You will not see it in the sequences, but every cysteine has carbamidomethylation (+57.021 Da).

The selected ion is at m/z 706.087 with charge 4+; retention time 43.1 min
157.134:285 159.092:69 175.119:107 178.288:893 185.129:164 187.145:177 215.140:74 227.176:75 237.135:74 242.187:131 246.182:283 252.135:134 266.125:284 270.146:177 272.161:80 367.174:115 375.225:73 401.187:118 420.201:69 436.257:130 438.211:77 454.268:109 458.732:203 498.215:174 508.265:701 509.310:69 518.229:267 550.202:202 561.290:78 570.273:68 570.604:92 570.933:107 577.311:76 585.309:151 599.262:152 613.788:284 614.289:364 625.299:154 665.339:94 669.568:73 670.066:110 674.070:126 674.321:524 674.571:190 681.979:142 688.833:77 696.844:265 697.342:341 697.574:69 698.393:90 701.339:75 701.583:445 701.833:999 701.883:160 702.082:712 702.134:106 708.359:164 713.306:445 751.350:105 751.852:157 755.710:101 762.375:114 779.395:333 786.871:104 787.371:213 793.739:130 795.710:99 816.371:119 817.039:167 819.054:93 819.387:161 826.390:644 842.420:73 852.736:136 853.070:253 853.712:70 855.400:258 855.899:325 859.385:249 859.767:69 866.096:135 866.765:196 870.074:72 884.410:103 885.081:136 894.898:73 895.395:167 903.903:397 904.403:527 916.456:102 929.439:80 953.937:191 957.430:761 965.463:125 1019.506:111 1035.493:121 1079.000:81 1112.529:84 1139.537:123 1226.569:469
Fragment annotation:
ion	m/z
imm. W	159.092
y2	246.182
b3	266.125
b4	367.174
y3	375.225
b5-H2O	420.201
b5	438.211
y8²⁺	458.732
y9²⁺	508.265
y5	561.290
y16³⁺	570.604
b11²⁺	625.299
b7	665.339
y24⁴⁺	674.070
precursor-H2O⁴⁺	701.583
precursor-NH3⁴⁺	701.833
precursor-NH3⁴⁺ isotope	702.082
y6	708.359
y14²⁺	751.350
b14-H2O²⁺	751.852
y7-NH3	762.375
y15²⁺	786.871
b23³⁺	816.371
y22³⁺	819.054
y22³⁺ isotope	819.387
y23³⁺	852.736
y23³⁺ isotope	853.070
y16²⁺	855.400
y16²⁺ isotope	855.899
b24³⁺	859.385
b17-H2O²⁺	894.898
b17-NH3²⁺	895.395
b17²⁺	903.903
b17²⁺ isotope	904.403
y8	916.456
b9	965.463
y19²⁺	1079.000
b10	1112.529
What it could be:
1. AGHTAQVNWFHAAENGDVHAFADEVK (prob. 99%)
Calculated mass: 2820.3004 Da
Explained intensity: 42%
Backbone bonds with an ion: 15 of 25
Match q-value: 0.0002
From protein: Flavohemoprotein (hmp, Q7ABK6)
Position in protein: 284-309
Observed mass: 2820.319 Da

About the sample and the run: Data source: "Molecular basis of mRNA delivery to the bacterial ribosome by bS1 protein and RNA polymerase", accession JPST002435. Species: Escherichia coli. The sample: fraction: peptide SEC fraction 7. The peptides result from digestion with trypsin. Instrument = Orbitrap Fusion Lumos; fragmentation = HCD.